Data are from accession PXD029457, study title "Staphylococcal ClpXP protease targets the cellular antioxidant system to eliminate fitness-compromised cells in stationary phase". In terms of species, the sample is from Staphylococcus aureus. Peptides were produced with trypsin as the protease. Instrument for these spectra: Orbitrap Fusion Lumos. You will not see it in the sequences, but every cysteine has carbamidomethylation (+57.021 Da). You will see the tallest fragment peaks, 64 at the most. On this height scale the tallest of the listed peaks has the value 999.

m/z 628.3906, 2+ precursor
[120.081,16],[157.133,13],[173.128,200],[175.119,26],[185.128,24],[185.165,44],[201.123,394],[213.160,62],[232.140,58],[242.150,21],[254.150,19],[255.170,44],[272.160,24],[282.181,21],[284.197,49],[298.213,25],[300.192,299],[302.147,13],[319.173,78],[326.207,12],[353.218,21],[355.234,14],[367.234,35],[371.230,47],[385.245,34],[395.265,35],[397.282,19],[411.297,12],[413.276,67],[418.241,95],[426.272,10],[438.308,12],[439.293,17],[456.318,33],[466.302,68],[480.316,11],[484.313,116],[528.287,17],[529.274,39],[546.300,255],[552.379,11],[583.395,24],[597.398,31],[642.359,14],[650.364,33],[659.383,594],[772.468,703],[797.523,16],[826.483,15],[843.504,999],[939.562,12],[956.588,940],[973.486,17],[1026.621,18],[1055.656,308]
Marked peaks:
175.119 y1 +R
232.140 y2 +G
319.173 y3 +S
418.241 y4 +V
546.300 y5 +Q
659.383 y6 +L
772.468 y7 +I
843.504 y8 +A
956.588 y9 +L
1055.656 y10 +V
201.123 b2 +SL
300.192 b3 +V
413.276 b4 +L
484.313 b5 +A
597.398 b6 +I
302.147 y3-NH3
528.287 y5-H2O
529.274 y5-NH3
642.359 y6-NH3
826.483 y8-NH3
939.562 y9-NH3
282.181 b3-H2O
395.265 b4-H2O
466.302 b5-H2O
173.128 a2
456.318 a5
157.133 int LA-CO
185.128 int LA
185.165 int LV-CO
213.160 int LV
242.150 int LQ
284.197 int VLA
298.213 int LAI
355.234 int ILQ
397.282 int LVLA
411.297 int LAIL
426.272 int AILQ
Possible identities:
1) SLVLAILQVSGR, probability 99%
Modified residues: none; Formula: C56H102N16O16; Mass error: +0.5 ppm; Explained intensity: 93%; Backbone bonds with an ion: 10 of 11; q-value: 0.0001; Protein match: Alkyl hydroperoxide reductase subunit F (ahpF, P66012); Order taken from the database: S1-L2